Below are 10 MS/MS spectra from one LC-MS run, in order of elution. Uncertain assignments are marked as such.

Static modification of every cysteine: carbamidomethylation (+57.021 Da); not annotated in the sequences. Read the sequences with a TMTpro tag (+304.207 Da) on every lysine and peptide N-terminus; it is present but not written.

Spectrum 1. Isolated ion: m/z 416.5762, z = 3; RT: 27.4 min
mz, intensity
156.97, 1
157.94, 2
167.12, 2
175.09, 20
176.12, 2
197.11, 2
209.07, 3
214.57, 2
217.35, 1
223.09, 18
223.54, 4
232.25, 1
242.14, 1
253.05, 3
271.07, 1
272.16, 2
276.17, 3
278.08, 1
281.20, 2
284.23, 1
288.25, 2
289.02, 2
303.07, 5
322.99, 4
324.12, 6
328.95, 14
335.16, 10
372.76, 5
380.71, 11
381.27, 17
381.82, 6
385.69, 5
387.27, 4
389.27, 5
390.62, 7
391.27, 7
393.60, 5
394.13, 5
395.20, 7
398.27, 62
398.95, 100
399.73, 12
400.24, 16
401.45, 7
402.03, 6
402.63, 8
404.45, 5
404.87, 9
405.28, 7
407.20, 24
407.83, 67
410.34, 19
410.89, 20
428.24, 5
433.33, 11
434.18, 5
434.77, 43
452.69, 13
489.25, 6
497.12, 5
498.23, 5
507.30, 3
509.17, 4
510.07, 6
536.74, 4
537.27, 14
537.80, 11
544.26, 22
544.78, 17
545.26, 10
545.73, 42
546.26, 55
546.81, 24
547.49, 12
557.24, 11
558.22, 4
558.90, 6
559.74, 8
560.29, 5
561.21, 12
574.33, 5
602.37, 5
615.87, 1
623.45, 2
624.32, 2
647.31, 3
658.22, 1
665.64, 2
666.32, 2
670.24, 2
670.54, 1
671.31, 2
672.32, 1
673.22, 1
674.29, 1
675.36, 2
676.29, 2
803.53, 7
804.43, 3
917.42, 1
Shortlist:
  QQIENRR - 80%
Neutral mass: 1246.707 Da
Assignments: 175.09 y1 | 223.09 y3++ | 574.33 y4 | 407.83 y6++ | 433.33 b1 | 561.21 b2 | 803.53 b4 | 402.63 b4++ | 537.27 b6++ | 557.24 y4-NH3 | 335.16 y5-H2O++ | 544.26 b2-NH3 | 405.28 a1 | 410.89 p-H2O+++ | 558.22 y4-NH3 isotope | 804.43 b4 isotope

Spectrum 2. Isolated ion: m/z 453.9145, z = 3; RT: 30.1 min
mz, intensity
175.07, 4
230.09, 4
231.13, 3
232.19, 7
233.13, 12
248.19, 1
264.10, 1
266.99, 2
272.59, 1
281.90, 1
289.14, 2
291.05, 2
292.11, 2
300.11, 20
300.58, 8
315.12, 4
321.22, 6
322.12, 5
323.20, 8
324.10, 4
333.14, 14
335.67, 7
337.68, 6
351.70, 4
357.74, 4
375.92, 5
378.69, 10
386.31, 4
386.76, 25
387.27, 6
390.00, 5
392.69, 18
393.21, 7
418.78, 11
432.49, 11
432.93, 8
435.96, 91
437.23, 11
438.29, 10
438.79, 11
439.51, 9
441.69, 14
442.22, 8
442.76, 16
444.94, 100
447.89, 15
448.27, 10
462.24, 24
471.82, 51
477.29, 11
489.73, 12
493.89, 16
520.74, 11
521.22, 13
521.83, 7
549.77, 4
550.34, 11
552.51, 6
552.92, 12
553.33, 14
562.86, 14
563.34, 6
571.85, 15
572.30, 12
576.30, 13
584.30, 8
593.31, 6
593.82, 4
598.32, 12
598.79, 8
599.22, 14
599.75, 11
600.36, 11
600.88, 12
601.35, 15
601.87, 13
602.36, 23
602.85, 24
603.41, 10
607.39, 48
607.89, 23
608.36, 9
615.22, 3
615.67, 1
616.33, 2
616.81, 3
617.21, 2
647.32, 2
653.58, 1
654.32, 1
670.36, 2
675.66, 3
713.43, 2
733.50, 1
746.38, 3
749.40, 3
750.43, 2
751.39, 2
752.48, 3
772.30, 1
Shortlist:
  TSGPHVNTSR - 40%
Neutral mass: 1358.722 Da
Assignments: 175.07 y1 | 477.29 y4 | 576.30 y5 | 550.34 b3 | 392.69 b5++ | 442.22 b6++ | 549.77 b8++ | 593.31 b9++

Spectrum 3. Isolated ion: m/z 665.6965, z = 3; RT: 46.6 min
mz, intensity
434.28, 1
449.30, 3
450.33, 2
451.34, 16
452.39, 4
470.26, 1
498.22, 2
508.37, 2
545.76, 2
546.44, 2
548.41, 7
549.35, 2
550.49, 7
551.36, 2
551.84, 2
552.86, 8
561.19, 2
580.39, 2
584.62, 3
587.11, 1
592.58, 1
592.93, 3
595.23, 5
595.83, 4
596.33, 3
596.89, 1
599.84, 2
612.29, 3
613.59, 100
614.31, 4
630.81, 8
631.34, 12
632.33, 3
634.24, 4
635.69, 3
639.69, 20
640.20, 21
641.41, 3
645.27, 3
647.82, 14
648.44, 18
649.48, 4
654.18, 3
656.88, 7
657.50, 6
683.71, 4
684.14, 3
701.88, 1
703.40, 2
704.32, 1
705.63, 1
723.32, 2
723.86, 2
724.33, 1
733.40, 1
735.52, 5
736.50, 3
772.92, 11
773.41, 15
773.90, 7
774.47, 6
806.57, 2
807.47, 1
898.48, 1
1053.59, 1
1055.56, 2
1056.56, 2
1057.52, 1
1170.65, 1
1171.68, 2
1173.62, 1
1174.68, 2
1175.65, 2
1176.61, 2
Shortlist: no confident match
Neutral mass: 1994.068 Da

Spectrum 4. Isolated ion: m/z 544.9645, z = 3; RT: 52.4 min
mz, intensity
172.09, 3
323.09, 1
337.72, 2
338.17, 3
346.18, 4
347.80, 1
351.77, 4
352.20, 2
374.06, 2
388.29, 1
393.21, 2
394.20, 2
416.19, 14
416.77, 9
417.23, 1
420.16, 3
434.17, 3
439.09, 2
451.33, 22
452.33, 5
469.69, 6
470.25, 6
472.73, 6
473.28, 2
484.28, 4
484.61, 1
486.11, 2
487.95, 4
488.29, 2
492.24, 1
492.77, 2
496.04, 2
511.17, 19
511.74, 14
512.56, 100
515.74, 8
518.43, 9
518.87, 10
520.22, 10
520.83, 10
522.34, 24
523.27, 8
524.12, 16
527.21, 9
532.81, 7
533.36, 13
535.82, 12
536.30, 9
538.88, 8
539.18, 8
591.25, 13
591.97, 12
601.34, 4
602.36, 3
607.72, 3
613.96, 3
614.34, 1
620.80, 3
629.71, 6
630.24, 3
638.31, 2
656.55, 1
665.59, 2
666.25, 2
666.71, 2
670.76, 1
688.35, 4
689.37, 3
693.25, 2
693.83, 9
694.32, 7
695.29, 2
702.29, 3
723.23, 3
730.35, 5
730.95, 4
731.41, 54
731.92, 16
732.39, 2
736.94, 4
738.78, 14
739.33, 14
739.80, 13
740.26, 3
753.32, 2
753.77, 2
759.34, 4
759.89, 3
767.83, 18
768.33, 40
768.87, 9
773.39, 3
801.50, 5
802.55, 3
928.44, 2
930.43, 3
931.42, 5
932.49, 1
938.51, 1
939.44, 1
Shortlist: unassigned
Neutral mass: 1631.872 Da

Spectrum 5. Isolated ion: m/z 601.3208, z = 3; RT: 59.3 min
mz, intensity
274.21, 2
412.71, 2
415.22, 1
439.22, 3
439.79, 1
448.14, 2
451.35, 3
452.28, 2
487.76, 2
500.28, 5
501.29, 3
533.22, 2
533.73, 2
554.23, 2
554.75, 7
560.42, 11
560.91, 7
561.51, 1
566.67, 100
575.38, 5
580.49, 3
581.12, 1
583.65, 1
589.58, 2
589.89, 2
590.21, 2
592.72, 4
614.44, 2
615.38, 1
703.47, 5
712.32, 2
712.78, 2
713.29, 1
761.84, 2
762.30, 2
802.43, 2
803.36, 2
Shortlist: no peptide assigned
Neutral mass: 1800.941 Da

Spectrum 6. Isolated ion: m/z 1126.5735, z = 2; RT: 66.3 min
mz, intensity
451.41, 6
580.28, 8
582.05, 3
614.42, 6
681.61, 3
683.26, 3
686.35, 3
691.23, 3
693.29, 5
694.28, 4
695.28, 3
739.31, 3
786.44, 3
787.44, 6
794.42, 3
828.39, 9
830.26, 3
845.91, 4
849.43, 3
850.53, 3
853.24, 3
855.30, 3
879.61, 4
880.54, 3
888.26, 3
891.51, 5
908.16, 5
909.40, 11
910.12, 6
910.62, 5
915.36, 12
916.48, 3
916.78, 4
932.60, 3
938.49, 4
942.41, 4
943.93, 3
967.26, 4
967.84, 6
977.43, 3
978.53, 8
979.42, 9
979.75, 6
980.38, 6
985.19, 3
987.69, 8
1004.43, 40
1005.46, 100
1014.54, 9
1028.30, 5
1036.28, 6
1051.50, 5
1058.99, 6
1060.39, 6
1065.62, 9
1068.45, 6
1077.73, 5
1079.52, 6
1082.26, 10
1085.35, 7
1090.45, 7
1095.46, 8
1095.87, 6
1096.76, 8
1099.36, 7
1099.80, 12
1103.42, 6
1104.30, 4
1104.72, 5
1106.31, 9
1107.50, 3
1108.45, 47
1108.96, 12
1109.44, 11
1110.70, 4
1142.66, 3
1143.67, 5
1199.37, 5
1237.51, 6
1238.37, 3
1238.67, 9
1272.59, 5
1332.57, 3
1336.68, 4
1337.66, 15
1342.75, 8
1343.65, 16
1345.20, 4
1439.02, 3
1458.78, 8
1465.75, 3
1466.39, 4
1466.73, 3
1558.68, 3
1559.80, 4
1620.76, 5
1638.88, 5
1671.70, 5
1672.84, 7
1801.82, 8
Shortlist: unassigned
Neutral mass: 2251.132 Da

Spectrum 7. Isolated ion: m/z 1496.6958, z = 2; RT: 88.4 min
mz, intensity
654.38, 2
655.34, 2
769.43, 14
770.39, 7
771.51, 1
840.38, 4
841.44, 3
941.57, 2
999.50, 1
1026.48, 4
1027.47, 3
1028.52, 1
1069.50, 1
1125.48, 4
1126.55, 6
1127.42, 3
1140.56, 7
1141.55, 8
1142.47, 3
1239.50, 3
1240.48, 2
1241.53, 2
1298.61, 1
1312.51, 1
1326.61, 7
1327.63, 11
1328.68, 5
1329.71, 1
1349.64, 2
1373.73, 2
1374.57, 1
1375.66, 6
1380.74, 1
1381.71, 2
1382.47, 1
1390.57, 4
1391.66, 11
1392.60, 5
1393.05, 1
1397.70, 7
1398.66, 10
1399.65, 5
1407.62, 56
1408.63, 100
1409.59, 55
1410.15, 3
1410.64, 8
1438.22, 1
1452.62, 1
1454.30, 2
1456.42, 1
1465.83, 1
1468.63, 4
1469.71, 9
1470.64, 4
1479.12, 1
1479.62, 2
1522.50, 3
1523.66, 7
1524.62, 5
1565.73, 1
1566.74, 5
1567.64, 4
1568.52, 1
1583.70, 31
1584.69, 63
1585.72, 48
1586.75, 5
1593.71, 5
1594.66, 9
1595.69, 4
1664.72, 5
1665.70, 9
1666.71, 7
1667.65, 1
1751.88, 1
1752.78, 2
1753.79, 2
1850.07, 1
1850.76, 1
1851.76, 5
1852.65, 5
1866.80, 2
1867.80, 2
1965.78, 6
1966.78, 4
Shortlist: not identified
Neutral mass: 2991.377 Da

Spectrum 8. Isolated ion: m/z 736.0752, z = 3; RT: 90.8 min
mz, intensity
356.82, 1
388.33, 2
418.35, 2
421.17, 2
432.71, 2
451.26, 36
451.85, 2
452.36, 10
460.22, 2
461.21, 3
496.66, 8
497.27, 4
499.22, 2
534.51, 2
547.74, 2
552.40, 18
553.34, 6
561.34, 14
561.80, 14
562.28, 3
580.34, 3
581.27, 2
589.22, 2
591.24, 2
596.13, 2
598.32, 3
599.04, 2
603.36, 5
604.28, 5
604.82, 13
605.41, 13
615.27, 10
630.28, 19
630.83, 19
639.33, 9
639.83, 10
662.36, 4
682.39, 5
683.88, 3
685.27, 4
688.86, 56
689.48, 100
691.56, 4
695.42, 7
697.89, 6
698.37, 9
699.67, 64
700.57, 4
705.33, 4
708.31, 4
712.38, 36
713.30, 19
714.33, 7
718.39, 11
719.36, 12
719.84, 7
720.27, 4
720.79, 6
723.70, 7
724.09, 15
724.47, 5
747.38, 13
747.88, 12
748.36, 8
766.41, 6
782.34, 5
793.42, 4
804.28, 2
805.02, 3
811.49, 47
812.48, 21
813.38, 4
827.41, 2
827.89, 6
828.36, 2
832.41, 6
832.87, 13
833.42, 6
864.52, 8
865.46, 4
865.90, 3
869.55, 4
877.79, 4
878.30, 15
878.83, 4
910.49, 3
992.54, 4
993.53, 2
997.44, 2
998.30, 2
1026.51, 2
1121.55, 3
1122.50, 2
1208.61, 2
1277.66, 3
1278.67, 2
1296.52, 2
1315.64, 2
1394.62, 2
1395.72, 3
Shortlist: unassigned
Neutral mass: 2205.204 Da

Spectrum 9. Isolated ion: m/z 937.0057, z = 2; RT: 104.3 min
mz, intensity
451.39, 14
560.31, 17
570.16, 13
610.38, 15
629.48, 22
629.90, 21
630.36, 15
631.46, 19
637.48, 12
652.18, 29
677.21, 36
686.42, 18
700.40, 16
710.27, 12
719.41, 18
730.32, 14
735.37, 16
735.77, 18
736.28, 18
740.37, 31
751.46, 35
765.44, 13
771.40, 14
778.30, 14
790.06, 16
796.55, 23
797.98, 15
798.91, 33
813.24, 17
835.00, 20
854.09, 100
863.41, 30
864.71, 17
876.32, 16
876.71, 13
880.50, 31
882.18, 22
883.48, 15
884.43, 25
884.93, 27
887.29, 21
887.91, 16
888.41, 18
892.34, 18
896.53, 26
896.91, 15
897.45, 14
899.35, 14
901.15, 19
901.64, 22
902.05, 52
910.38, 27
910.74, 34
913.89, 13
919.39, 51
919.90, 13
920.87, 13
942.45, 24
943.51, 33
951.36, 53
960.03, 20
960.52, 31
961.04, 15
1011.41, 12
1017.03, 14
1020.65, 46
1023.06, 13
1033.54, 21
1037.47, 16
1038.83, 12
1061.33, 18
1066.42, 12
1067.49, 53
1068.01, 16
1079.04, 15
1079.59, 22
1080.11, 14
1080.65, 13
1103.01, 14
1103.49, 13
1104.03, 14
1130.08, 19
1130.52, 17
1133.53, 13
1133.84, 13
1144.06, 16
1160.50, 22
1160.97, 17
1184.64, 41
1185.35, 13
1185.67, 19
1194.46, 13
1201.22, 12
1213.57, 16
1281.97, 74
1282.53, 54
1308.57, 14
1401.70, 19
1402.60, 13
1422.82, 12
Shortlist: unassigned
Neutral mass: 1871.997 Da

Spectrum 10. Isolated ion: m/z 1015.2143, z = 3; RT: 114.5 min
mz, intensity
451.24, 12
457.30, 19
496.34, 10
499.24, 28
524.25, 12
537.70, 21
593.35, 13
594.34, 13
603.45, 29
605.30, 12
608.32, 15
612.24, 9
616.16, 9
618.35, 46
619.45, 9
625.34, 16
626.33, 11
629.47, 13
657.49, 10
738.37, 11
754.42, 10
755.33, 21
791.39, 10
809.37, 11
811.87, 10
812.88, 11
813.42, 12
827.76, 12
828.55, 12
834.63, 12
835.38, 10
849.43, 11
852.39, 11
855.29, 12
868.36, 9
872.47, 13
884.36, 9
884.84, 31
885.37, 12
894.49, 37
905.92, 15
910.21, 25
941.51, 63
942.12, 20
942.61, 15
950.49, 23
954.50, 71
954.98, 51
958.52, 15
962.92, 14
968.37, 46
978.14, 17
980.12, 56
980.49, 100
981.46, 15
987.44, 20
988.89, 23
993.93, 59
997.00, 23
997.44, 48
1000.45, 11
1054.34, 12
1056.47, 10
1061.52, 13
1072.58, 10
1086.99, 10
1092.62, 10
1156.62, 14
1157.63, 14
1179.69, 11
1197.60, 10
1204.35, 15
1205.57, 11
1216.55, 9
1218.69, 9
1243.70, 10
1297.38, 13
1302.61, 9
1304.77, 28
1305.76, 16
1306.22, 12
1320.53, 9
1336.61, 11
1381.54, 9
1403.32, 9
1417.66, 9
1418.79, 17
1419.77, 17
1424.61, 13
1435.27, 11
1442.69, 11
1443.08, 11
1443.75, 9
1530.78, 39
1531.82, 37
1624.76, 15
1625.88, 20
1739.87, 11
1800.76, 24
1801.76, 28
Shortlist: not identified
Neutral mass: 3042.621 Da

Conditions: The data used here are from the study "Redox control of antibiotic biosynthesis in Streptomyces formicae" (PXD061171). The sample originates from Streptomyces formicae. The sample: material: whole-cell biomass; medium: SFM agar; time: 5 days growth. Peptides were generated by digestion with trypsin. Fragmentation by CID; spectra measured on Orbitrap Eclipse. MS2 resolution: low (0.5 m/z tolerance).